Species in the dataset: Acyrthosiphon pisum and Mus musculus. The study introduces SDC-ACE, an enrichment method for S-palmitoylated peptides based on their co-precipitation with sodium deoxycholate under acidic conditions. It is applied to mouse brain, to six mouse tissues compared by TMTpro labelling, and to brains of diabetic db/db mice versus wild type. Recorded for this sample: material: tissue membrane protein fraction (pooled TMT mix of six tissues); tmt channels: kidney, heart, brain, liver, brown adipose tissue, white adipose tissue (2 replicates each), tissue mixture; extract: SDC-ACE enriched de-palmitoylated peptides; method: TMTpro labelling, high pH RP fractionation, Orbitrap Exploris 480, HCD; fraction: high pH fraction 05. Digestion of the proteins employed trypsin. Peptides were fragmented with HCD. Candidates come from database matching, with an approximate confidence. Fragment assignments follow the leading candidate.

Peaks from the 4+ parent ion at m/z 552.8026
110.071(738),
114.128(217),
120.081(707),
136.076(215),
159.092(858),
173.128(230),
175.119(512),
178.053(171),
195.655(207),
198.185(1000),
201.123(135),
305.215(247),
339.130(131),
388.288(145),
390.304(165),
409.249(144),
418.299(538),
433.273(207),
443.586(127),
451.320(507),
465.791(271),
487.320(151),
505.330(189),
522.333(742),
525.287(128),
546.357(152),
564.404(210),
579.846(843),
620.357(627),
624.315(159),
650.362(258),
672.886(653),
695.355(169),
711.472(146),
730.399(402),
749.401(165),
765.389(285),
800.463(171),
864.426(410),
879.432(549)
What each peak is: y(1) = 175.119, y(6)++ = 409.249, y(7)++ = 465.791, y(8)++ = 522.333, y(9)++ = 579.846, y(10)++ = 672.886, y(11)++ = 730.399, b(1) = 418.299, b(2) = 505.330, b(3) = 620.357, b(4) = 749.401, b(5) = 864.426, y(6)-NH3 = 800.463, b(2)-H2O = 487.320, a(1) = 390.304, immonium H = 110.071, immonium W = 159.092, intact tag = 305.215
Best hit: [TMTpro]-ISDEDWDIIHRVHLR (99%)
Chemical formula: C92[13C]7H155N27[15N]2O28
Theoretical neutral mass: 2207.1772 Da
Intensity explained: 56%
Backbone bonds with an ion: 10 of 14
Source protein: Peroxisomal multifunctional enzyme type 2 (Hsd17b4, P51660)
Residues: 111-125